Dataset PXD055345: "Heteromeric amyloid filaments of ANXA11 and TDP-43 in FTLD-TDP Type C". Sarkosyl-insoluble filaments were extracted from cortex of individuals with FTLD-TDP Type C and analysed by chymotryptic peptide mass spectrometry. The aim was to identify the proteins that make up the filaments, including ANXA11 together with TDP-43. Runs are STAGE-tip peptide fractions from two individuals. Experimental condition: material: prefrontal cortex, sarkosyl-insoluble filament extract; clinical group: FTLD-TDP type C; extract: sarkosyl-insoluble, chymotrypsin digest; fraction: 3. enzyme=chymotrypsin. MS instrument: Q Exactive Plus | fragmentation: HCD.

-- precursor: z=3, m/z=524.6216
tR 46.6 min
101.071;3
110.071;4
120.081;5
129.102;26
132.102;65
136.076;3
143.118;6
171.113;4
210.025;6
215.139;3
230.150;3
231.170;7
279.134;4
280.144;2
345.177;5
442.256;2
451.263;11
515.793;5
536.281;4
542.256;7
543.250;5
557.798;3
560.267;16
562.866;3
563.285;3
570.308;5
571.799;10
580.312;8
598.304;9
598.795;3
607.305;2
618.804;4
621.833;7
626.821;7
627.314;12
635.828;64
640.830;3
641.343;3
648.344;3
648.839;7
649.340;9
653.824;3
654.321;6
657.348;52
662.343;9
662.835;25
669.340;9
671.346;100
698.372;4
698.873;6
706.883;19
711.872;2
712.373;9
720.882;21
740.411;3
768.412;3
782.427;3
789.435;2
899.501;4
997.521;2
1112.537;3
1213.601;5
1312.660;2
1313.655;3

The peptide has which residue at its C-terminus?
The residue is leucine or isoleucine (L/I).

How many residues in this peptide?
Residue count: 14.

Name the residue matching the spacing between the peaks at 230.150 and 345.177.
The residue mass of aspartate (D) is 115.027, which matches the gap of 115.027.

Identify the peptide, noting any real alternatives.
{"KTDNTLNQRAQAVL": "99%"}

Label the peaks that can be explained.
132.102,y1
231.170,y2
899.501,y8
230.150,b2
345.177,b3
560.267,b5
536.281,b9^2
571.799,b10^2
635.828,b11^2
671.346,b12^2
720.882,b13^2
542.256,b5-H2O
563.285,b10-NH3^2
626.821,b11-H2O^2
627.314,b11-NH3^2
662.343,b12-H2O^2
662.835,b12-NH3^2
711.872,b13-H2O^2
712.373,b13-NH3^2
143.118,AV-CO internal
171.113,AV internal
215.139,TL internal
101.071,Q immonium